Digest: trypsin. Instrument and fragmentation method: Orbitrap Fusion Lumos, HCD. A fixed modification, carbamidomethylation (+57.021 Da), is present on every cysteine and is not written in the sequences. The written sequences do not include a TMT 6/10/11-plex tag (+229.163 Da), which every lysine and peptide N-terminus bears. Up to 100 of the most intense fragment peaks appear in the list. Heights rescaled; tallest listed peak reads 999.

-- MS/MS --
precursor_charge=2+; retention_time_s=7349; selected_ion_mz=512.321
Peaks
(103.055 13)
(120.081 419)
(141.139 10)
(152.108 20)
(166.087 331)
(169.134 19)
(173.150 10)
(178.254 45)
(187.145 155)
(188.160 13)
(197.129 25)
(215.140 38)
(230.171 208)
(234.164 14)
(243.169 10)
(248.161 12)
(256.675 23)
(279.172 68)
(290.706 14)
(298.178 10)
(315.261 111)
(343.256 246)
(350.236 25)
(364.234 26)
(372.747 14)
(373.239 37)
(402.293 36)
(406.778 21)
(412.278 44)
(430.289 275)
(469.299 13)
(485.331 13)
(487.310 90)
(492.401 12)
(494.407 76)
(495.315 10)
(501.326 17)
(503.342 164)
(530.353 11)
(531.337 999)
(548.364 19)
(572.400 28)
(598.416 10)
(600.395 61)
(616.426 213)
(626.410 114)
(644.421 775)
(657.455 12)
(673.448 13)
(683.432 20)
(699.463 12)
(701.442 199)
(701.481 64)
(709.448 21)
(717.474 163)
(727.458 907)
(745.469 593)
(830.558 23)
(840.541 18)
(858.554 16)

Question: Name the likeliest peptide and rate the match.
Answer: LSTLTIF
Estimated probability: 0.99

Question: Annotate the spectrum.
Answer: y1+ at 166.087, y2+ at 279.172, b1+ at 343.256, b2+ at 430.289, b3+ at 531.337, b4+ at 644.421, b5+ at 745.469, b6+ at 858.554, b2-H2O+ at 412.278, b4-H2O+ at 626.410, b5-H2O+ at 727.458, b6-H2O+ at 840.541, a1+ at 315.261, a2+ at 402.293, a3+ at 503.342, a4+ at 616.426, a5+ at 717.474, a6+ at 830.558, int TL-CO at 187.145, int TL-H2O at 197.129, int TL at 215.140, Imm-F at 120.081, cleaved tag at 230.171

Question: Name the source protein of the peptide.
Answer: DUF1573 domain-containing protein (Dhaf_0391, B8G1T5), residues 121 to 127.

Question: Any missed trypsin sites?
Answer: No, none.

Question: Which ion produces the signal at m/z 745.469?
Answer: m/z 745.469 is due to b5+, that is, the first 5 residues (LSTLT), charge 1+.